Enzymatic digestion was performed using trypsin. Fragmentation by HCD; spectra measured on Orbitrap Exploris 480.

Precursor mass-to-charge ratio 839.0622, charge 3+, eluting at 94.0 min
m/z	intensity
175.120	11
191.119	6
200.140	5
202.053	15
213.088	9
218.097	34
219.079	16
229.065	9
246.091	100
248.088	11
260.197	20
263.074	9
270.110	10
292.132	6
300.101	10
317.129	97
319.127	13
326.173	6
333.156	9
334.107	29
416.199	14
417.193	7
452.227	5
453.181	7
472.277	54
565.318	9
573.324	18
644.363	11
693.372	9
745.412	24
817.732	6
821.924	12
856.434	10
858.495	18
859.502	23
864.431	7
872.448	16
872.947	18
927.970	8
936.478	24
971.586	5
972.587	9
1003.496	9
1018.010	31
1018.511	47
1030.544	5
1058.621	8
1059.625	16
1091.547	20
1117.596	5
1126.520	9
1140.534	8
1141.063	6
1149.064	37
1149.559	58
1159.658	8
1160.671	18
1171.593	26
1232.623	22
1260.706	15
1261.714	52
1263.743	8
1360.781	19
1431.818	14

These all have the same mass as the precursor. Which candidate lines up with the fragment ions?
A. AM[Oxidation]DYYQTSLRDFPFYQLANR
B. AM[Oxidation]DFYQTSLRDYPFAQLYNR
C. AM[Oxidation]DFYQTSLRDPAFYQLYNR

C

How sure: 0.99
Assignments: 175.120 (y_1); 219.079 (b_2); 270.110 (b_3-CH4SO); 334.107 (b_3); 452.227 (y_3); 565.318 (y_4); 693.372 (y_5); 817.732 (precursor-CH4SO+++); 821.924 (y_13++); 856.434 (y_6); 872.448 (y_14++); 872.947 (y_14++ M+1); 927.970 (y_15-NH3++); 936.478 (y_15++); 1003.496 (y_7); 1018.010 (y_16++); 1018.511 (y_16++ M+1); 1091.547 (y_17++); 1140.534 (y_18-NH3++); 1149.064 (y_18++); 1149.559 (y_18++ M+1); 1171.593 (y_9)